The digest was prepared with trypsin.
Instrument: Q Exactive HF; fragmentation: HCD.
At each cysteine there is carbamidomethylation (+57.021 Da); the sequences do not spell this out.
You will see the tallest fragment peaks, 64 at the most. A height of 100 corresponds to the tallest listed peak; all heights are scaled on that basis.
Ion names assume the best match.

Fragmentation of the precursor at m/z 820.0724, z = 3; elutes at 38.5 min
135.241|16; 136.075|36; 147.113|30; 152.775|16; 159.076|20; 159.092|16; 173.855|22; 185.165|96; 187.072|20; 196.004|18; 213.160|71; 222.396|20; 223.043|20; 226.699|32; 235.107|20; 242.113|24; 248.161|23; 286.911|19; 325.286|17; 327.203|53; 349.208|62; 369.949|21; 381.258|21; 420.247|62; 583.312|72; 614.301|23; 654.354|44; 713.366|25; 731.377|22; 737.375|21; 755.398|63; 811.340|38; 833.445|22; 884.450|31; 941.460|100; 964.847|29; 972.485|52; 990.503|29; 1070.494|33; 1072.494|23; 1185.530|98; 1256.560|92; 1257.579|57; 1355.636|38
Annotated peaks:
147.11 → y1 +K
248.16 → y2 +T
349.21 → y3 +T
420.25 → y4 +A
583.31 → y5 +Y
654.35 → y6 +A
755.40 → y7 +T
941.46 → y9 +GE
1070.49 → y10 +E
1185.53 → y11 +D
1256.56 → y12 +A
1355.64 → y13 +V
213.16 → b2 +IV
327.20 → b3 +N
731.38 → b7
990.50 → b10 +TGT
614.30 → b6-18
713.37 → b7-18
972.49 → b10-18
185.17 → a2
159.08 → int TG
187.07 → int AD
235.11 → int AY
136.08 → imm(Y)
Possible peptides: {"IVNMSSVTGTLVADEGETAYATTK": 0.99}
Modifications: none | Chemical formula: C104H172N26O40S | Matched intensity: 71% | Cleavages seen: 16 of 23 | Measured neutral mass: 2457.195 Da